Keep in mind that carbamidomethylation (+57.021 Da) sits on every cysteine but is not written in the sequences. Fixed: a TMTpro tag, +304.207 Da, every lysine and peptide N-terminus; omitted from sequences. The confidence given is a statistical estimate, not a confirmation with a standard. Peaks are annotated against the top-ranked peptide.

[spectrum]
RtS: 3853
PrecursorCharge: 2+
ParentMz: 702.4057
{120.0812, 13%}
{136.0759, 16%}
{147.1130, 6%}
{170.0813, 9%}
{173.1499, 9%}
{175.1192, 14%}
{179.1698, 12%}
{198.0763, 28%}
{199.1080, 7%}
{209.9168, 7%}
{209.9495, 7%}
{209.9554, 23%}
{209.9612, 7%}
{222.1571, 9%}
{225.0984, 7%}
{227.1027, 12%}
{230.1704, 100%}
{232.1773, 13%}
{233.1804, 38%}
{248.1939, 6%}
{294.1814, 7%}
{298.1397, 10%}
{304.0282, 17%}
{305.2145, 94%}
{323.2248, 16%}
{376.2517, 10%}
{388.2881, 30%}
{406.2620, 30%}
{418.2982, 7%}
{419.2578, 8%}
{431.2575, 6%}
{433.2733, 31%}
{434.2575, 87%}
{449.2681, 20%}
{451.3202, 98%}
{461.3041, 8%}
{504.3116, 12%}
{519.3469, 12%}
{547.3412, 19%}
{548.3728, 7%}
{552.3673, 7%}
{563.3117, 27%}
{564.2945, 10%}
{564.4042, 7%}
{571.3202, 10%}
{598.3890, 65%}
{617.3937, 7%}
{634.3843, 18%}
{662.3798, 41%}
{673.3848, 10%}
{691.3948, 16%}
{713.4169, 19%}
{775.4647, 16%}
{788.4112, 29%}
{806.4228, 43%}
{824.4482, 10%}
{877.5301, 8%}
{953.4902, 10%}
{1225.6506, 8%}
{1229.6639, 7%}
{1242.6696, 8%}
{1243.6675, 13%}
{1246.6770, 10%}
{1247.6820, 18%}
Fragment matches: y1 +K at 451.3202 | b2 +GS at 449.2681 | b3 +D at 564.2945 | b5 +FL at 824.4482 | b6 +E at 953.4902 | b2-H2O at 431.2575 | imm(F) at 120.0812 | whole tag at 305.2145
Peptide matches: {"GSDFLEK": "45%"}
Neutral mass: 1402.797 Da

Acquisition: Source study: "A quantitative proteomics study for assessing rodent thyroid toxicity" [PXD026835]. The sample material stems from Rattus norvegicus. Male Wistar rats were fed the direct thyroid toxicant propylthiouracil or the indirect toxicant phenytoin at two doses for 2 or 4 weeks, or 4 weeks plus 2 weeks recovery, with vehicle-diet controls, to study thyroid toxicity by multi-omics. Liver and thyroid proteomes were measured in TMTpro 16-plex mixes, each combining treatment groups, controls and a pooled reference. The runs here are the two fractions of one liver TMT mix. Sample details: strain: Wistar (RjHan:WI), male; material: liver; fraction: 1. Peptides were produced with trypsin as the protease. The peptide ions were fragmented by HCD; the mass spectrometer was Q Exactive HF.